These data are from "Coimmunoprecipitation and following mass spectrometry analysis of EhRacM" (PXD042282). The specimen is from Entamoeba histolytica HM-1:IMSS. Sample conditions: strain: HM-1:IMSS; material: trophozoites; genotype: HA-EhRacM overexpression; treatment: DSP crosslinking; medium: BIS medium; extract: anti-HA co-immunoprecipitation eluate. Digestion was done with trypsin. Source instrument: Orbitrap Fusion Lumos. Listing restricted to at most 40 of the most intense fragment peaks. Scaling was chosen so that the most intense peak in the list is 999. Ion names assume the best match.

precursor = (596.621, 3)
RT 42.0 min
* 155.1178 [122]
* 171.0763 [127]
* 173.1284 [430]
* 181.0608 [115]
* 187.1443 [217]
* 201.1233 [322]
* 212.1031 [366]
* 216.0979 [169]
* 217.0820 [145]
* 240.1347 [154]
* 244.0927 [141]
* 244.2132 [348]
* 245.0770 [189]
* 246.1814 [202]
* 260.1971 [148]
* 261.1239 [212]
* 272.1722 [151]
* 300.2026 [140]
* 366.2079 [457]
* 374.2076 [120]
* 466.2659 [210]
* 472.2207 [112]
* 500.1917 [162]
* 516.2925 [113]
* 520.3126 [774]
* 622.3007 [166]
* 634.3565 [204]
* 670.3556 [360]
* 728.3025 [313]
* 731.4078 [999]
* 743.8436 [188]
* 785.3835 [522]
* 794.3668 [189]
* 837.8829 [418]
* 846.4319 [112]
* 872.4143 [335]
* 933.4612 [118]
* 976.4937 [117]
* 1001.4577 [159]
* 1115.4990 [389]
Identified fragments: a2 173.1284, b2 201.1233, y2 246.1814, y4 466.2659, y11++ 622.3007, y6 670.3556, y13++ 743.8436, y7 785.3835, y14++ 794.3668, y15++ 837.8829, y8 872.4143, y9 1001.4577, y10 1115.4990
Proposed peptides:
  LSTNEKNESN(deam)GFGYVK 99%
PTMs: deamidation on N10
Molecular formula: C77H118N20O29
Bonds covered: 11 of 15
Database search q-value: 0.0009